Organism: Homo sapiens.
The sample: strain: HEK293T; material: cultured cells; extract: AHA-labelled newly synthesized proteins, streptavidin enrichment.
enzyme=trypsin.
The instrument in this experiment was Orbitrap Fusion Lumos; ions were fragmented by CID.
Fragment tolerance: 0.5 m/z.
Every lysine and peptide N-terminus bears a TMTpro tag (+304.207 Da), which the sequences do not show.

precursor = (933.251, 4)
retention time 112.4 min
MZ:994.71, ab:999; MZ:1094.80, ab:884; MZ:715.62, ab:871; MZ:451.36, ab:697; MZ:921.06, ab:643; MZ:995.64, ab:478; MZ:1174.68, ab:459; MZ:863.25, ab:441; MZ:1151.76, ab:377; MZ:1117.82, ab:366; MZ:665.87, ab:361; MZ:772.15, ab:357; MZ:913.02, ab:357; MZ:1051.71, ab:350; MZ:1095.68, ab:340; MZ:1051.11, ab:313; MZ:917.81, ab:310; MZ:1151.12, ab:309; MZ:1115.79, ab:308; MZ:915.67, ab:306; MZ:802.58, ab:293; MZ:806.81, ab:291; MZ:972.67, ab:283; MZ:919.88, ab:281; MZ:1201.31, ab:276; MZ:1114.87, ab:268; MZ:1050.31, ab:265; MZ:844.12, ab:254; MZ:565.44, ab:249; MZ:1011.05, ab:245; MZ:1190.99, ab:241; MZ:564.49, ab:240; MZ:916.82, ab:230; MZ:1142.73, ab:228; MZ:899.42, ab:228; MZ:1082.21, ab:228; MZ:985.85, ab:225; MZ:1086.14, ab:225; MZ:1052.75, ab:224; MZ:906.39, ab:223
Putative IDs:
#1 AAQAGVAVGDWVLSIDGENAGSLTHIEAQNK (fairly high)
Chemical formula: C150[13C]14H263N41[15N]4O53
Calculated mass: 3728.9619 Da
Protein match: PDZ and LIM domain protein 7 (PDLIM7, Q9NR12)
Organism: Homo sapiens
Precursor neutral mass: 3728.975 Da
Interpreted peaks:
MZ:994.71, ab:999, annotation:y16^2+; MZ:1094.80, ab:884, annotation:y18^2+; MZ:715.62, ab:871, annotation:?; MZ:451.36, ab:697, annotation:y1; MZ:921.06, ab:643, annotation:?; MZ:995.64, ab:478, annotation:?; MZ:1174.68, ab:459, annotation:?; MZ:863.25, ab:441, annotation:b15-H2O^2+ or y21^3+; MZ:1151.76, ab:377, annotation:?; MZ:1117.82, ab:366, annotation:?; MZ:665.87, ab:361, annotation:?; MZ:772.15, ab:357, annotation:?; MZ:913.02, ab:357, annotation:?; MZ:1051.71, ab:350, annotation:?; MZ:1095.68, ab:340, annotation:?; MZ:1051.11, ab:313, annotation:y17^2+; MZ:917.81, ab:310, annotation:?; MZ:1151.12, ab:309, annotation:y19^2+; MZ:1115.79, ab:308, annotation:?; MZ:915.67, ab:306, annotation:?; MZ:802.58, ab:293, annotation:b6; MZ:806.81, ab:291, annotation:?; MZ:972.67, ab:283, annotation:b8; MZ:919.88, ab:281, annotation:?; MZ:1201.31, ab:276, annotation:?; MZ:1114.87, ab:268, annotation:?; MZ:1050.31, ab:265, annotation:?; MZ:844.12, ab:254, annotation:y13^2+; MZ:565.44, ab:249, annotation:y2; MZ:1011.05, ab:245, annotation:?; MZ:1190.99, ab:241, annotation:?; MZ:564.49, ab:240, annotation:?; MZ:916.82, ab:230, annotation:?; MZ:1142.73, ab:228, annotation:?; MZ:899.42, ab:228, annotation:?; MZ:1082.21, ab:228, annotation:?; MZ:985.85, ab:225, annotation:?; MZ:1086.14, ab:225, annotation:?; MZ:1052.75, ab:224, annotation:?; MZ:906.39, ab:223, annotation:?